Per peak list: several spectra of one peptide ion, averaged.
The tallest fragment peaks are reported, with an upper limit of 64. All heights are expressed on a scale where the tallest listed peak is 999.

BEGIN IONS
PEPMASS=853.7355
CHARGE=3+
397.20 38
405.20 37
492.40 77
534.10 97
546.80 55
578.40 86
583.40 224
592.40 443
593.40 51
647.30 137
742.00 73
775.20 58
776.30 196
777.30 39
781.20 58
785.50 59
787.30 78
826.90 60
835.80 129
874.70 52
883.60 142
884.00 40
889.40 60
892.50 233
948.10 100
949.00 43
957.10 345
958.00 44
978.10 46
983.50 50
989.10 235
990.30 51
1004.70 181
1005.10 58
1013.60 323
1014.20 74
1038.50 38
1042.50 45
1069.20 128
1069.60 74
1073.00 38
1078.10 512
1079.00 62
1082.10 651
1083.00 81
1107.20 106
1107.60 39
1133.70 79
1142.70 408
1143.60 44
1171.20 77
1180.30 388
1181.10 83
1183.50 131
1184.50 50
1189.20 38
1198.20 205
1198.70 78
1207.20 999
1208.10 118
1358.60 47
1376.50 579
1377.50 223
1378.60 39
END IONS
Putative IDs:
1) TVPVSVGFHC[Carbamidomethyl]VPSDSTLELEEEQ, near certain
Modified residues: carbamidomethylation on C10; Explained intensity: 79%; Residues whose order the peaks leave open: T1-V2, P3-V4, G7-F8, H9-V11, P12-D14
Annotated peaks:
- 397.20: b(4)
- 405.20: y(3)
- 534.10: y(4)
- 583.40: b(6) or b(11)-H2O++
- 592.40: b(11)++
- 647.30: y(5)
- 742.00: b(14)++
- 776.30: y(6)
- 777.30: y(6) iso1
- 785.50: b(15)++
- 787.30: b(8)
- 835.80: b(16)++
- 883.60: b(17)-H2O++
- 889.40: y(7)
- 892.50: b(17)++
- 948.10: b(18)-H2O++
- 957.10: b(18)++
- 989.10: y(17)++
- 1004.70: b(19)-H2O++
- 1013.60: b(19)++
- 1038.50: y(18)++
- 1069.20: b(20)-H2O++
- 1078.10: b(20)++
- 1082.10: y(19)++
- 1142.70: b(21)++
- 1180.30: y(21)++
- 1183.50: b(11)
- 1184.50: b(11) iso1
- 1198.20: b(22)-H2O++
- 1207.20: b(22)++
- 1376.50: y(12)
- 1377.50: y(12) iso1

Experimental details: Sample origin: Gallus gallus. The data were collected using CID fragmentation. MS2 resolution: low (0.5 m/z tolerance).